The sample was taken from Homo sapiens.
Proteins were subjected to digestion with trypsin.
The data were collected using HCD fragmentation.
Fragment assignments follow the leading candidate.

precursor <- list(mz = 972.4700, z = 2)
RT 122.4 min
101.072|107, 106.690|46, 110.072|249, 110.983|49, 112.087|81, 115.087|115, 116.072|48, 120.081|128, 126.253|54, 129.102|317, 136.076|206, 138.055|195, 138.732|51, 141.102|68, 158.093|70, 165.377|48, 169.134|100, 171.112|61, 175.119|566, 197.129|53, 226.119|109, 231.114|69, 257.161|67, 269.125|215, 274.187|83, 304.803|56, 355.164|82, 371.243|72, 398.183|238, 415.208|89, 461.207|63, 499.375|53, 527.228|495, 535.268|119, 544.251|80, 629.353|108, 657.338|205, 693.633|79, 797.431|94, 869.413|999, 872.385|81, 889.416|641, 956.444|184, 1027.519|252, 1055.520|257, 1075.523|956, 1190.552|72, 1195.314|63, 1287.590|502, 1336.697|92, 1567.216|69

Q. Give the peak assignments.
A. 175.119: y1, 274.187: y2, 535.268: y4, 889.416: y7, 1075.523: y9, 1190.552: y10, 1287.590: y11, 415.208: b3, 544.251: b4, 657.338: b5, 869.413: b7, 956.444: b8, 1055.520: b9, 158.093: y1-17, 257.161: y2-17, 872.385: y7-17, 398.183: b3-17, 527.228: b4-17, 231.114: a2, 1027.519: a9, 169.134: internal-VP-28, 197.129: internal-VP, 226.119: internal-PQ, 355.164: internal-PQE, 101.072: Imm-Q, 112.087: Imm-R-17, 120.081: Imm-F

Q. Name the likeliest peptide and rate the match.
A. [Gln->pyro-Glu]-QFRELPDSVPQEC[Carbamidomethyl]TVR - 99%